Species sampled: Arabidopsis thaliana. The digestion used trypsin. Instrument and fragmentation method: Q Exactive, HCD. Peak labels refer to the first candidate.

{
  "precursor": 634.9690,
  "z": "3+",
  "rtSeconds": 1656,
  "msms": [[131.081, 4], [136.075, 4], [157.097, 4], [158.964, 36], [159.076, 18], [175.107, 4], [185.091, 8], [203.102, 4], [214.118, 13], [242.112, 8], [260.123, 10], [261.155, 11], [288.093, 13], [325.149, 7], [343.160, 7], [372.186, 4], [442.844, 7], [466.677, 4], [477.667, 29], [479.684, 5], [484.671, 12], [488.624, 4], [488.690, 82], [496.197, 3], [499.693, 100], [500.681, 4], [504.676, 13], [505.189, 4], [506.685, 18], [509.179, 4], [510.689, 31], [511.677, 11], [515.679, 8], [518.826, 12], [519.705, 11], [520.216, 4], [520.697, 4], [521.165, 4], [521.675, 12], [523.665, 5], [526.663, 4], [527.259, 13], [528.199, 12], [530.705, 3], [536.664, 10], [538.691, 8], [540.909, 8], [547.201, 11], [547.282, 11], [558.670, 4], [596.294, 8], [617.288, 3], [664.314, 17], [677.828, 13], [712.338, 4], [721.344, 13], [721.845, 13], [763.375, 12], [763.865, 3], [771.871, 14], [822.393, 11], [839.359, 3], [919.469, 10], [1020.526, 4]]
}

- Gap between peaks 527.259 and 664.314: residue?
  Peak-to-peak difference 137.055; matches histidine (H), residue mass 137.059.

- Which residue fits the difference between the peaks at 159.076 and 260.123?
  The distance between the peaks is 101.047, which fits the residue mass of threonine (T), 101.048.

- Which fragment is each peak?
  y2 +NK = 261.155, y2^2 = 131.081, y4 +HE = 527.259, y5 +H = 664.314, y6 +V = 763.375, y8 +GV = 919.469, y9 +T = 1020.526, y11^2 +GN = 596.294, y12^2 +Y = 677.828, y13^2 +S = 721.344, y14^2 +T = 771.871, y15^2 +T = 822.393, b2 +TG = 159.076, b3 +T = 260.123, y3-18 = 372.186, y13-18^2 = 712.338, b3-18 = 242.112, b4-18 = 343.160, imm Y = 136.075, y13^2 13C = 721.845

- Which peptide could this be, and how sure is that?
  TGTTTSYGNTGVVHHENK, secure, 99%

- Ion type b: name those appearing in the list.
  b2 and b3.